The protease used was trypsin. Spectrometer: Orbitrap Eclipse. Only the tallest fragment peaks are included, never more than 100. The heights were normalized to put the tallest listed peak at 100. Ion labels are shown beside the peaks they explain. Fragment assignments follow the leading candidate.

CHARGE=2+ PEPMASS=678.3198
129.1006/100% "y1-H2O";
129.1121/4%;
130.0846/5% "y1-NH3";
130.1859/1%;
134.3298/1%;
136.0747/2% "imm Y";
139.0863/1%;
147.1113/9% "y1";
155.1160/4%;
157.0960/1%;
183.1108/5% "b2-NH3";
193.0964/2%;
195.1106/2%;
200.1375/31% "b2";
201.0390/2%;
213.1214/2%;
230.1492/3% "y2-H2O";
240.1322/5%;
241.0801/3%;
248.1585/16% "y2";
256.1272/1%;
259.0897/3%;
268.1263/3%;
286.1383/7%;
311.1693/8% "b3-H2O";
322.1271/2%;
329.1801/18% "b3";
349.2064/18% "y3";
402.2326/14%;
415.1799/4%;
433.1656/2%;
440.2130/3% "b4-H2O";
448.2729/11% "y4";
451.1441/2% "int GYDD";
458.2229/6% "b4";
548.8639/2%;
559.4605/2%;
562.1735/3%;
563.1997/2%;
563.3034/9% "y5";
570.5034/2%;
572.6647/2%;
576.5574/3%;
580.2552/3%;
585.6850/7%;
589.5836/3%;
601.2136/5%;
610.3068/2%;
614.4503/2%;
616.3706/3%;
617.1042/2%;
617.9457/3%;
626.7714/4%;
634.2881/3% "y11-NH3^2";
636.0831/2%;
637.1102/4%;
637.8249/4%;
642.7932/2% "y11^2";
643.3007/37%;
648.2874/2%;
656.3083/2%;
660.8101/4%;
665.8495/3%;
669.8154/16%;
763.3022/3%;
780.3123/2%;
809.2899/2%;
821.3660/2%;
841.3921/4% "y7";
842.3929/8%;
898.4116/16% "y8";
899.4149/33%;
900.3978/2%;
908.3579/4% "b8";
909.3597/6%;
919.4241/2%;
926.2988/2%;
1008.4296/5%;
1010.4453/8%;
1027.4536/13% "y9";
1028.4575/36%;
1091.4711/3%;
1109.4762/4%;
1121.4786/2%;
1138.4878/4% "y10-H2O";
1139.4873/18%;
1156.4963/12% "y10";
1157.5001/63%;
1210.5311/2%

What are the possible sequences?
AKEEGYDDVTTK
Confidence: firm
Not ruled out: none

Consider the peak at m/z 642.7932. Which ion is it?
You are looking at y11^2 at m/z 642.7932, which corresponds to the last 11 residues (KEEGYDDVTTK), charge 2+.

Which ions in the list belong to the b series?
b2, b3, b4 and b8.

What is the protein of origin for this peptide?
Lipocalin/cytosolic fatty-acid binding domain-containing protein (KIW84_040232, A0A9D4X6Z1, Pisum sativum), residues 147 to 158.

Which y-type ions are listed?
y1, y2, y3, y4, y5, y7, y8, y9, y10 and y11.